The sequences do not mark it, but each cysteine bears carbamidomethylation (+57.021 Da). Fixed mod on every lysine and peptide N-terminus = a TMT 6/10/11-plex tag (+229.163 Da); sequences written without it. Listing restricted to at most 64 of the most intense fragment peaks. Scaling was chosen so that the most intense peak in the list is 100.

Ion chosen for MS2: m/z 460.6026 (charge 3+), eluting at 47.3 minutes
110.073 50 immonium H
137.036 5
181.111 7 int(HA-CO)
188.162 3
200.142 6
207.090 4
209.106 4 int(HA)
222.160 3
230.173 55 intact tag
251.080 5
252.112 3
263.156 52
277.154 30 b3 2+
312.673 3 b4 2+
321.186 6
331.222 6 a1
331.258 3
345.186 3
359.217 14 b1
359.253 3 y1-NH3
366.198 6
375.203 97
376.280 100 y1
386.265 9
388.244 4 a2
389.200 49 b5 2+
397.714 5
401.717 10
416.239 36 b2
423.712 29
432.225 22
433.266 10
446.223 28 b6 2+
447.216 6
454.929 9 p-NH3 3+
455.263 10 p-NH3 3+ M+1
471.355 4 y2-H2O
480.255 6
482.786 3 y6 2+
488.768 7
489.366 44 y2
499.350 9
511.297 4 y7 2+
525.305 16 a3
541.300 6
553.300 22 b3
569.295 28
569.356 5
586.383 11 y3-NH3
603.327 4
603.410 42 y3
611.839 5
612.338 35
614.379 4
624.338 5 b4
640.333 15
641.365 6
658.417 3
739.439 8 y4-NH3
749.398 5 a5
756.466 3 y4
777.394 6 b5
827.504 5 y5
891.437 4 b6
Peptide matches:
1) EGHAH(ox)NIK	90%
Calculated mass: 1378.7723 Da | Backbone bonds with an ion: 7 of 7 | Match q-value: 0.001 | Residues the ladder does not order: none

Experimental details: The sample material stems from Desulfitobacterium hafniense DCB-2. Digest: trypsin. Fragmentation was carried out by HCD, with Orbitrap Fusion Lumos as the instrument.